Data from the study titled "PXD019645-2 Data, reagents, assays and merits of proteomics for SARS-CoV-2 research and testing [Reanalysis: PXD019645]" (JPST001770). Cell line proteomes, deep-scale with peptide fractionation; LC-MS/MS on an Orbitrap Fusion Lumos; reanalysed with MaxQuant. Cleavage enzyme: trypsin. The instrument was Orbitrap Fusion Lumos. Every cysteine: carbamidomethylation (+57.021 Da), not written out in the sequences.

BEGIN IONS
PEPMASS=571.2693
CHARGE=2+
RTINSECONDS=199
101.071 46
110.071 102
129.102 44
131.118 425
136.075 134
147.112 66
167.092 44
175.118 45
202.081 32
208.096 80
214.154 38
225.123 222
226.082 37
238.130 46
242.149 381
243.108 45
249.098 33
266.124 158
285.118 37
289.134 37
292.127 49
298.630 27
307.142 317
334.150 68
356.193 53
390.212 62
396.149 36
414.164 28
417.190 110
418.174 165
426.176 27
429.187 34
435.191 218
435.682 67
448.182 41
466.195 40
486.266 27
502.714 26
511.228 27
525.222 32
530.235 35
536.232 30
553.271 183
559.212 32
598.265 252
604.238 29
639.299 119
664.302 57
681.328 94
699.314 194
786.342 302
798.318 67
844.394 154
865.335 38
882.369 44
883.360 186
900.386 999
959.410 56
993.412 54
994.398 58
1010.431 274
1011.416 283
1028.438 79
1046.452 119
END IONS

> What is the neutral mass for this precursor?
In daltons, 1140.524, from (m/z − 1.00728) × 2.

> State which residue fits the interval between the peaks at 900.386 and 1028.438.
Spacing 128.052 -> glutamine (Q), residue mass 128.059.

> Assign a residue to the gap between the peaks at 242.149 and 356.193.
The observed gap, 114.044, agrees with the residue mass of asparagine (N), 114.043.

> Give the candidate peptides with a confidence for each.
{"LQNSTYQCK": "99%"}

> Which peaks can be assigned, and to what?
- 147.112: y1+
- 307.142: y2+
- 598.265: y4+
- 699.314: y5+
- 786.342: y6+
- 900.386: y7+
- 1028.438: y8+
- 242.149: b2+
- 356.193: b3+
- 129.102: y1-H2O+
- 289.134: y2-H2O+
- 417.190: y3-H2O+
- 418.174: y3-NH3+
- 882.369: y7-H2O+
- 883.360: y7-NH3+
- 1010.431: y8-H2O+
- 1011.416: y8-NH3+
- 225.123: b2-NH3+
- 214.154: a2+
- 202.081: NS internal
- 243.108: QN internal
- 292.127: YQ internal
- 466.195: NSTY internal
- 101.071: imm(Q)
- 136.075: imm(Y)